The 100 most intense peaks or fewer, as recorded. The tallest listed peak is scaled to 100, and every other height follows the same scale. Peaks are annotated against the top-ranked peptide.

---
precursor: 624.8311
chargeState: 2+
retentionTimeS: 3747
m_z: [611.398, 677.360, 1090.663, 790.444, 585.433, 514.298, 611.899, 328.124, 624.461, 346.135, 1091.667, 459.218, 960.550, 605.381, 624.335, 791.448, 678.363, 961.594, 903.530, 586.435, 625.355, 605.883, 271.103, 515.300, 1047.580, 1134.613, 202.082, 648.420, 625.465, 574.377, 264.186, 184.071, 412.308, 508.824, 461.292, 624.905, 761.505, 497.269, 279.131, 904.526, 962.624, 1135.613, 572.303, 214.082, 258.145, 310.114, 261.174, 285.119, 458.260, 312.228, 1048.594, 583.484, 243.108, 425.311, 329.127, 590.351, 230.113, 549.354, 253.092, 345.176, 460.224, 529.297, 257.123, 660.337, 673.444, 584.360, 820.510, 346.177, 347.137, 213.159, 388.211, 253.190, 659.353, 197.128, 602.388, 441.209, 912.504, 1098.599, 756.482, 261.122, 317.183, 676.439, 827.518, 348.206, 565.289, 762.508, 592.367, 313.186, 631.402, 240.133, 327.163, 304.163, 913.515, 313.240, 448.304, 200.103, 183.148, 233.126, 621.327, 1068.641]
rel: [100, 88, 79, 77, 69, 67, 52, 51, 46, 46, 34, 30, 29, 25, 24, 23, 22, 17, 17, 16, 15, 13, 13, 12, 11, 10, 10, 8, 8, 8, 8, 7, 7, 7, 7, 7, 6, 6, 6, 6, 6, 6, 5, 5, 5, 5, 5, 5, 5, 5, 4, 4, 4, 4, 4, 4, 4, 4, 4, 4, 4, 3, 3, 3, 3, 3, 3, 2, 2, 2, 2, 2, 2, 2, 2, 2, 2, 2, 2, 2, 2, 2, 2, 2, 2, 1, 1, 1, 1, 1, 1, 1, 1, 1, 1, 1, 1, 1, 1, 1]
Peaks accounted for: y5 at 677.36, y6 at 790.44, y4 at 514.30, b4-H2O at 328.12, b4 at 346.14, b5 at 459.22, y8 at 960.55, y6 iso1 at 791.45, y5 iso1 at 678.36, y7 at 903.53, b3-H2O at 271.10, y4 iso1 at 515.30, y9 at 1047.58, y10 at 1134.61, b2 at 202.08, b2-H2O at 184.07, y4-NH3 at 497.27, y7 iso1 at 904.53, y10 iso1 at 1135.61, b6 at 572.30, internal SGL at 258.15, b4-H2O iso1 at 329.13, internal SSGL at 345.18, b5 iso1 at 460.22, y5-NH3 at 660.34, b4 iso1 at 347.14, y5-H2O at 659.35, b5-H2O at 441.21, a3 at 261.12, internal SGL-H2O at 240.13, y2 at 304.16
Proposed sequence: [+43.0058]-ASSGLLYPLER
Posterior probability: 99%
Next best: none in contention
Elemental formula: C55H89N15O18 | Matched intensity: 45% | Bonds covered: 8 of 10 | Organism: Homo sapiens | Order not fixed by the main ion series: P8-L9, E10-R11

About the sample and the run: The origin of the sample is Homo sapiens. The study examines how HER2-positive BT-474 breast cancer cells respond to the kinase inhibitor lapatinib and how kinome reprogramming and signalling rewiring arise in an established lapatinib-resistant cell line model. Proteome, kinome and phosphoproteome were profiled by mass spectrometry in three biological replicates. Proteins were cut into peptides with trypsin. Precursor fragmentation: HCD.